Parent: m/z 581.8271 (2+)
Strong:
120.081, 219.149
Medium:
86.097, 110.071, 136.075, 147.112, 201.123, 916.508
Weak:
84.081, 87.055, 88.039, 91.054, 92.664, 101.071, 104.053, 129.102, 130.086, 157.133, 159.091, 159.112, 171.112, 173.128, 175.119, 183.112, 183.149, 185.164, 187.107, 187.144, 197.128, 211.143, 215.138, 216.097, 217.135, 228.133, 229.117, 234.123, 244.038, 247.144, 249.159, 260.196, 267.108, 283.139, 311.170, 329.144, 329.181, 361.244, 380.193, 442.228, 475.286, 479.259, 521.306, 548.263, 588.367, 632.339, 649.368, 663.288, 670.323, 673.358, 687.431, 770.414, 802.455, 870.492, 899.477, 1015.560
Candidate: FVNS(+27.99)VINTLK (prob. 0.90)
Elemental formula: C53H87N13O16 | Calculated mass: 1161.6394 Da | Error: +0.2 ppm | Matched intensity: 62% | Backbone bonds with an ion: 9 of 9 | From protein: BPI fold-containing family A member 2 (BPIFA2, Q96DR5) | Protein positions: 196-205 | Organism: Homo sapiens | Order not fixed by the main ion series: none
Fragment matches: y1 = 147.112 | y2 = 260.196 | y3 = 361.244 | y4 = 475.286 | y5 = 588.367 | y6 = 687.431 | y7 = 802.455 | y8 = 916.508 | y9 = 1015.560 | b2 = 247.144 | y1-H2O = 129.102 | y1-NH3 = 130.086 | y8-NH3 = 899.477 | a2 = 219.149 | int(TL-CO) = 187.144 | int(TL-H2O) = 197.128 | int(TL) = 215.138 | int(NT) = 216.097 | int(IN) = 228.133 | int(INT-H2O) = 311.170 | int(VNS(+27.99)) = 329.144 | int(INT) = 329.181 | int(NS(+27.99)VI) = 442.228 | Imm-K-NH3 = 84.081 | Imm-L/I = 86.097 | Imm-N = 87.055 | Imm-F = 120.081

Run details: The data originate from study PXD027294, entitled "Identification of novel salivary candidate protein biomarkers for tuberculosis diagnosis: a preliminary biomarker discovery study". Organism(s): Homo sapiens. Experimental condition: material: saliva. Proteins were subjected to digestion with trypsin. Fragment spectra were generated by HCD and measured on Q Exactive.